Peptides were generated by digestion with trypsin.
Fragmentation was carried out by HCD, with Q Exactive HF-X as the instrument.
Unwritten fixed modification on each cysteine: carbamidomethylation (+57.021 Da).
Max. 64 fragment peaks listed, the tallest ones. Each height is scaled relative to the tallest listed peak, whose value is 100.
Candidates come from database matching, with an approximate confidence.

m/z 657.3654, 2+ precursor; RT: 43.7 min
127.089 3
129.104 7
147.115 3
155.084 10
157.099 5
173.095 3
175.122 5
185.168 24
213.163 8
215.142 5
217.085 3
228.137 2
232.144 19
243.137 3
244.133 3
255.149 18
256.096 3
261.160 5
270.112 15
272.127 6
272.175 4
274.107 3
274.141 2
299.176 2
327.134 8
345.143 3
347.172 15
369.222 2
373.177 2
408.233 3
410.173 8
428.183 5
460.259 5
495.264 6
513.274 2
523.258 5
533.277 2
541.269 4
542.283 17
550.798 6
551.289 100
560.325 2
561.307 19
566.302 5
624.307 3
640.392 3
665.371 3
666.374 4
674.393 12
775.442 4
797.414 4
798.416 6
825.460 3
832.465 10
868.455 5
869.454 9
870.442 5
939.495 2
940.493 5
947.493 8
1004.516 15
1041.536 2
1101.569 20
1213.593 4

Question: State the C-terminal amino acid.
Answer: Residue: arginine (R).

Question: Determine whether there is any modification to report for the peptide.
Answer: Modified: yes (deamidation on N11).

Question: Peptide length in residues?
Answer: 13 residues long.

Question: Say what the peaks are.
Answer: 175.122 -> y1 +R, 232.144 -> y2 +G, 347.172 -> y3 +N(deam), 460.259 -> y4 +I, 561.307 -> y5 +T, 674.393 -> y6 +I, 775.442 -> y7 +T, 832.465 -> y8 +G, 947.493 -> y9 +D, 1004.516 -> y10 +G, 1101.569 -> y11 +P, 551.289 -> y11^2+, 213.163 -> b2 +LV, 542.283 -> y11-H2O^2+, 185.168 -> a2, 127.089 -> int PG-CO, 155.084 -> int PG, 215.142 -> int TI, 256.096 -> int DGT-H2O, 270.112 -> int PGD, 274.107 -> int DGT, 327.134 -> int PGDG, 428.183 -> int PGDGT, 541.269 -> int PGDGTI

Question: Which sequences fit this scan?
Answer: LVPGDGTITIN(deam)GR (high, 99%)

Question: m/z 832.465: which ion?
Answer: The m/z 832.465 peak is y8, meaning the last 8 residues (GTITINGR), charge 1+.

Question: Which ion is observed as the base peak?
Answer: It is y11^2+ at m/z 551.289: the last 11 residues (PGDGTITINGR), charge 2+.

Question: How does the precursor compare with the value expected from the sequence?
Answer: m/z (calc) = 657.3566; error = +13.4 ppm.

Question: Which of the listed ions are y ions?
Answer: y1, y2, y3, y4, y5, y6, y7, y8, y9, y10 and y11.